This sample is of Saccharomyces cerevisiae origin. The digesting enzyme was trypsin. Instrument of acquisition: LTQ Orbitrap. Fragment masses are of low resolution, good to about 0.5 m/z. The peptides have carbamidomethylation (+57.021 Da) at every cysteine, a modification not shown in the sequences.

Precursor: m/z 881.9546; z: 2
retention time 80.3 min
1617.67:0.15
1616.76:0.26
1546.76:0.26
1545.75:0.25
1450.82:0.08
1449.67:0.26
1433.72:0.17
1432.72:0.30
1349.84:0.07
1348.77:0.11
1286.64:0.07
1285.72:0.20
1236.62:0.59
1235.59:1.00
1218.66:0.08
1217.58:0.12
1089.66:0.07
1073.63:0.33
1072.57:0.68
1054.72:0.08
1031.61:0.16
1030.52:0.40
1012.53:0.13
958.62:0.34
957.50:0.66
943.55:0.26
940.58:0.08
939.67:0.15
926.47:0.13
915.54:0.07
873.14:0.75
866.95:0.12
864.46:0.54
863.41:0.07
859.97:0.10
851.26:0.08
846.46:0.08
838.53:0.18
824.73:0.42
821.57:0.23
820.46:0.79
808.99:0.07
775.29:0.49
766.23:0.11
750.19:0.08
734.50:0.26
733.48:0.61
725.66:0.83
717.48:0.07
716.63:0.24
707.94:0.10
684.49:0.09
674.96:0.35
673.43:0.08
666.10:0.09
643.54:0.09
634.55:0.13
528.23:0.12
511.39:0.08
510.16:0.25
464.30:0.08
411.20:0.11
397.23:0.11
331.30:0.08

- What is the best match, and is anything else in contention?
  DVVTLYDHSPSAFLAK (firm)

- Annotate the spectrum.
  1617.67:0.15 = b15+ isotope
1616.76:0.26 = b15+
1546.76:0.26 = b14+ isotope
1545.75:0.25 = b14+
1450.82:0.08 = y13+ isotope
1449.67:0.26 = y13+
1433.72:0.17 = b13+ isotope
1432.72:0.30 = b13+
1349.84:0.07 = y12+ isotope
1348.77:0.11 = y12+
1286.64:0.07 = b12+ isotope
1285.72:0.20 = b12+
1236.62:0.59 = y11+ isotope
1235.59:1.00 = y11+
1218.66:0.08 = y11-H2O+ isotope
1217.58:0.12 = y11-H2O+
1089.66:0.07 = ?
1073.63:0.33 = y10+ isotope
1072.57:0.68 = y10+
1054.72:0.08 = ?
1031.61:0.16 = b9+ isotope
1030.52:0.40 = b9+
1012.53:0.13 = b9-H2O+
958.62:0.34 = y9+ isotope
957.50:0.66 = y9+
943.55:0.26 = b8+
940.58:0.08 = ?
939.67:0.15 = ?
926.47:0.13 = ?
915.54:0.07 = a8+
873.14:0.75 = prec-H2O++
866.95:0.12 = ?
864.46:0.54 = ?
863.41:0.07 = ?
859.97:0.10 = ?
851.26:0.08 = ?
846.46:0.08 = ?
838.53:0.18 = ?
824.73:0.42 = y15++
821.57:0.23 = y8+ isotope
820.46:0.79 = y8+
808.99:0.07 = b15++
775.29:0.49 = y14++
766.23:0.11 = ?
750.19:0.08 = ?
734.50:0.26 = y7+ isotope
733.48:0.61 = y7+
725.66:0.83 = y13++
717.48:0.07 = ?
716.63:0.24 = ?
707.94:0.10 = ?
684.49:0.09 = ?
674.96:0.35 = y12++
673.43:0.08 = b6-H2O+
666.10:0.09 = ?
643.54:0.09 = b12++
634.55:0.13 = ?
528.23:0.12 = b5+
511.39:0.08 = ?
510.16:0.25 = b5-H2O+
464.30:0.08 = ?
411.20:0.11 = y8++
397.23:0.11 = b4-H2O+
331.30:0.08 = y3+

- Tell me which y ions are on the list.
  y3, y7, y8, y9, y10, y11, y12, y13, y14 and y15.

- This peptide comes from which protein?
  Protein PAM1 (PAM1, P37304), residues 198 to 213.

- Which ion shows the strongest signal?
  m/z 1235.59 represents y11+, namely the last 11 residues (YDHSPSAFLAK), charge 1+.